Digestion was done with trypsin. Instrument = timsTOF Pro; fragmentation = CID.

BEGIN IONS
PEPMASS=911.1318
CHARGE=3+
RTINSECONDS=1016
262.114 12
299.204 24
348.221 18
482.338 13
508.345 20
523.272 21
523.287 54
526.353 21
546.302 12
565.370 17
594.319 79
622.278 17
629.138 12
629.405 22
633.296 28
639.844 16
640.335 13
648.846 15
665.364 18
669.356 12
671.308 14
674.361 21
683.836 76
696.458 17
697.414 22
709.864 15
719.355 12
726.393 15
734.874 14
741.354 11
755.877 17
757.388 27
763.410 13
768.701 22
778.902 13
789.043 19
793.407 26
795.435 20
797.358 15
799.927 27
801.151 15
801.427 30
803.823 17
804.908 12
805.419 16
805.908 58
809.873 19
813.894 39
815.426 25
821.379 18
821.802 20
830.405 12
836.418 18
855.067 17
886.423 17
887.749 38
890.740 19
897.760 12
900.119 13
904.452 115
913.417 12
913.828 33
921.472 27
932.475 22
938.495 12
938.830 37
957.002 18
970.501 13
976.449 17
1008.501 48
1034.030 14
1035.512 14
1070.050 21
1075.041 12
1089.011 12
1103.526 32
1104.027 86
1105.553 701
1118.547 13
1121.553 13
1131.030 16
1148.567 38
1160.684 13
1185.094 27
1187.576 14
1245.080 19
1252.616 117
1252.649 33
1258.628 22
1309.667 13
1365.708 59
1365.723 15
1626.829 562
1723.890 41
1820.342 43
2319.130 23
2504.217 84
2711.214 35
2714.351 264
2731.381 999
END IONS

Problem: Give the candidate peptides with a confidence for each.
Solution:
#1 LLSVLGNHQGAGFANFPSQQAASAFAK | very strong

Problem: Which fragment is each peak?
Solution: 508.345 b5-H2O | 523.287 y5 | 526.353 b5 | 565.370 b6-H2O | 594.319 y6 | 665.364 y7 | 674.361 b14-H2O^2+ | 683.836 y13^2+ | 697.414 b7 | 719.355 y14^2+ | 793.407 y8 | 804.908 b16-H2O^2+ | 805.419 b16-NH3^2+ | 904.452 y9-NH3 | 921.472 y9 | 1008.501 y10 | 1034.030 b20^2+ | 1103.526 y22^2+ | 1105.553 y11 | 1148.567 b23^2+ | 1252.616 y12 | 1309.667 y26^2+ | 1365.723 b14 | 1626.829 b16 | 1723.890 b17 | 2319.130 y23 | 2731.381 prec

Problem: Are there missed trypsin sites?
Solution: No, none.

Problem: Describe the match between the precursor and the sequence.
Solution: The calculated m/z comes out at 911.1365, for an error of -5.2 ppm.

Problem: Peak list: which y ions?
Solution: y5, y6, y7, y8, y9, y10, y11, y12, y13, y14, y22, y23 and y26.